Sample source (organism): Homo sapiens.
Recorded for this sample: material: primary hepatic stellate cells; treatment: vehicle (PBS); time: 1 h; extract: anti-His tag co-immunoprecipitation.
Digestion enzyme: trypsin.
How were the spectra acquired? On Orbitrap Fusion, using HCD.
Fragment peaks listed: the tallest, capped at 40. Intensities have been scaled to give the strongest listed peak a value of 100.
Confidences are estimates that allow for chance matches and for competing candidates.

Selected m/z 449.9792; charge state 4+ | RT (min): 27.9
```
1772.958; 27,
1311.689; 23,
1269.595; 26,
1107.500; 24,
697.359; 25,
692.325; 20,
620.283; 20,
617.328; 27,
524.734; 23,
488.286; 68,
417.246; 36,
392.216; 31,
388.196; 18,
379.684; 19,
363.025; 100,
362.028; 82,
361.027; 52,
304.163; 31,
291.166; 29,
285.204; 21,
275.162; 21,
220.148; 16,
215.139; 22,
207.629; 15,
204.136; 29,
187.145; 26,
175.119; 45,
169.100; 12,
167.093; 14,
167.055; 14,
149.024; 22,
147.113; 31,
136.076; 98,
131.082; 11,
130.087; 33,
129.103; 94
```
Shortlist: {"RKEYDTLGHSAFTSGK": "99%"}
Modified residues: none | Chemical formula: C78H121N23O26 | Monoisotopic mass: 1795.8853 Da | Precursor error: +1.3 ppm | Backbone bonds with an ion: 8 of 15 | Source protein: DnaJ homolog subfamily B member 9 (DNAJB9, Q9UBS3) | Residues: 83-98 | Order taken from the database: R1-K2, Y4-D5, T6-H9, S10-F12
Fragment ions: y1 at 147.113; y2 at 204.136; y3 at 291.166; y4 at 392.216; y7 at 697.359; b2 at 285.204; b3^2+ at 207.629; b5 at 692.325; y1-H2O at 129.103; y1-NH3 at 130.087; b6-H2O^2+ at 388.196; Imm-Y at 136.076